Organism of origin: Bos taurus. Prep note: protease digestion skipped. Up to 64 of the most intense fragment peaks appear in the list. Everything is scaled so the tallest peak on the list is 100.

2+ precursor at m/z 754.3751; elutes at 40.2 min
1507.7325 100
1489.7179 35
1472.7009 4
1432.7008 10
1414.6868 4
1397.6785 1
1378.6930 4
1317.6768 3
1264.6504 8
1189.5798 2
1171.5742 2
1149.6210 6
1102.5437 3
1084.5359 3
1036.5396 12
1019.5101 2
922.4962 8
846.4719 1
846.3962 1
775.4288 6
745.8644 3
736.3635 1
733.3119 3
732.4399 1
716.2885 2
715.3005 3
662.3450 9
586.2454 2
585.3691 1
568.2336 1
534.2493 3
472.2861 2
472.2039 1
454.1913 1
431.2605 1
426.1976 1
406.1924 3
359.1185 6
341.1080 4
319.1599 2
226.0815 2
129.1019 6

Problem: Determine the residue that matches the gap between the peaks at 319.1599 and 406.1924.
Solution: The gap is 87.0325, which matches serine (S), residue mass 87.0320.

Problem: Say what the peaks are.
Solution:
| m/z | ion |
|---|---|
| 319.1599 | y3 |
| 406.1924 | y4 |
| 534.2493 | y5 |
| 662.3450 | y6 |
| 775.4288 | y7 |
| 922.4962 | y8 |
| 1036.5396 | y9 |
| 1149.6210 | y10 |
| 1264.6504 | y11 |
| 1378.6930 | y12 |
| 359.1185 | b3 |
| 472.2039 | b4 |
| 586.2454 | b5 |
| 733.3119 | b6 |
| 846.3962 | b7 |
| 1102.5437 | b9 |
| 1189.5798 | b10 |
| 1317.6768 | b11 |
| 1432.7008 | b12 |
| 1019.5101 | y9-17 |
| 226.0815 | b2-18 |
| 341.1080 | b3-18 |
| 454.1913 | b4-18 |
| 568.2336 | b5-18 |
| 715.3005 | b6-18 |
| 716.2885 | b6-17 |
| 1084.5359 | b9-18 |
| 1171.5742 | b10-18 |
| 1414.6868 | b12-18 |
| 745.8644 | p-17^2 |
| 1507.7325 | p |
| 472.2861 | int(KQSK) |

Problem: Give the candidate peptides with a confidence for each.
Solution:
#1 ENDLNFIKQSKDG - 99%

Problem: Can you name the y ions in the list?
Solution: y3, y4, y5, y6, y7, y8, y9, y10, y11 and y12.

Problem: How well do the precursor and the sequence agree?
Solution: Expected m/z 754.3730; deviation +2.8 ppm.